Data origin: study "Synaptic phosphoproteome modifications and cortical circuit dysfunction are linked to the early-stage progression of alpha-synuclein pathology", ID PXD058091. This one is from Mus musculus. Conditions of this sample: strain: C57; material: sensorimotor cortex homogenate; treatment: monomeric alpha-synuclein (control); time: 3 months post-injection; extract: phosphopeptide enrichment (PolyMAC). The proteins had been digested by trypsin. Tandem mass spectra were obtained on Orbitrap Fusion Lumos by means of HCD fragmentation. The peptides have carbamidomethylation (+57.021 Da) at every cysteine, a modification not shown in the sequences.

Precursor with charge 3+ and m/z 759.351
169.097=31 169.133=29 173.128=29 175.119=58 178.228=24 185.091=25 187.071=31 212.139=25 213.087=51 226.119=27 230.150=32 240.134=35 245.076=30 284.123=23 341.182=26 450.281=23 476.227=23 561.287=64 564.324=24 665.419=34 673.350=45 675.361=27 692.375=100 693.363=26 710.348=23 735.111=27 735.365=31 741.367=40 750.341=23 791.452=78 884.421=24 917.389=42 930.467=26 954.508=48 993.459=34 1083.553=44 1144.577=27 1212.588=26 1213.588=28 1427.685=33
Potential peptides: {"ADETKDEQFEEYVQNFKR": 0.90}
Modified residues: none | Share of listed intensity explained: 42% | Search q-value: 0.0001 | Source protein: Amphiphysin (Amph, Q7TQF7) | Protein positions: 31-48 | Species: Mus musculus | Order taken from the database: A1-D2, E3-T4, K5-Q8, F16-K17
Peak identities:
169.097=31 [unassigned] 169.133=29 [unassigned] 173.128=29 [unassigned] 175.119=58 [y1] 178.228=24 [unassigned] 185.091=25 [unassigned] 187.071=31 [b2] 212.139=25 [unassigned] 213.087=51 [unassigned] 226.119=27 [unassigned] 230.150=32 [unassigned] 240.134=35 [unassigned] 245.076=30 [unassigned] 284.123=23 [unassigned] 341.182=26 [unassigned] 450.281=23 [y3] 476.227=23 [unassigned] 561.287=64 [unassigned] 564.324=24 [y4] 665.419=34 [unassigned] 673.350=45 [unassigned] 675.361=27 [y5-NH3] 692.375=100 [y5] 693.363=26 [unassigned] 710.348=23 [unassigned] 735.111=27 [unassigned] 735.365=31 [y11-H2O(2+)] 741.367=40 [unassigned] 750.341=23 [unassigned] 791.452=78 [y6] 884.421=24 [unassigned] 917.389=42 [b8] 930.467=26 [y14(2+)] 954.508=48 [y7] 993.459=34 [unassigned] 1083.553=44 [y8] 1144.577=27 [unassigned] 1212.588=26 [y9] 1213.588=28 [y9 13C] 1427.685=33 [unassigned]